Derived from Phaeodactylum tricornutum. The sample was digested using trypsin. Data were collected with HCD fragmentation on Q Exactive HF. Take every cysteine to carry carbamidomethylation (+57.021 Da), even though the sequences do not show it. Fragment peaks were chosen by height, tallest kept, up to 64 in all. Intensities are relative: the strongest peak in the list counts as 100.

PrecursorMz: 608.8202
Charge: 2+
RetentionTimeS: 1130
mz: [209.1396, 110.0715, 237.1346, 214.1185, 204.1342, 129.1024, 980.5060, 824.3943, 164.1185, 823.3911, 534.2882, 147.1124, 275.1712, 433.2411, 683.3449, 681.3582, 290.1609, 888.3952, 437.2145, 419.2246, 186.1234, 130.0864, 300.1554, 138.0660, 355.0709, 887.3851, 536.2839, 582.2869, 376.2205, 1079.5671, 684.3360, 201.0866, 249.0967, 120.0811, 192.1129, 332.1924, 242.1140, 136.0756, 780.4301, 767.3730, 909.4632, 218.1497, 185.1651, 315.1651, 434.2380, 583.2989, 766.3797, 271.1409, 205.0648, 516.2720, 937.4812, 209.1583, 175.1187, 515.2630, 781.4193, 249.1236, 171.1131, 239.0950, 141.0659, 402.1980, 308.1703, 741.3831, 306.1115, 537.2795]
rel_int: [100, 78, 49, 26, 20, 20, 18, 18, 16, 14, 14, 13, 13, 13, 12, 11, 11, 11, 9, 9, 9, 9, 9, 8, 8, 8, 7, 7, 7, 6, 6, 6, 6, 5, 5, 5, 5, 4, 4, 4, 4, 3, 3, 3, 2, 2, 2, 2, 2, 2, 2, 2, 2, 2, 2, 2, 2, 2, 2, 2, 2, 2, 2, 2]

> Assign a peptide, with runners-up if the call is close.
1) HVAEVFTGTAGK	high

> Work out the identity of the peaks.
imm H	110.0715
imm F	120.0811
y1-H2O	129.1024
y1-NH3	130.0864
y1	147.1124
int. VA	171.1131
y2-H2O	186.1234
int. AE	201.0866
y2	204.1342
a2	209.1396
b2	237.1346
int. FT	249.1236
y3	275.1712
b3-H2O	290.1609
int. VAE	300.1554
b3	308.1703
y4	376.2205
y5	433.2411
b4	437.2145
y6-H2O	516.2720
y6	534.2882
b5	536.2839
y7	681.3582
b6	683.3449
b7-H2O	766.3797
y8	780.4301
y9	909.4632
y10	980.5060
y11	1079.5671

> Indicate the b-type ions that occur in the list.
b2, b3, b4, b5 and b6.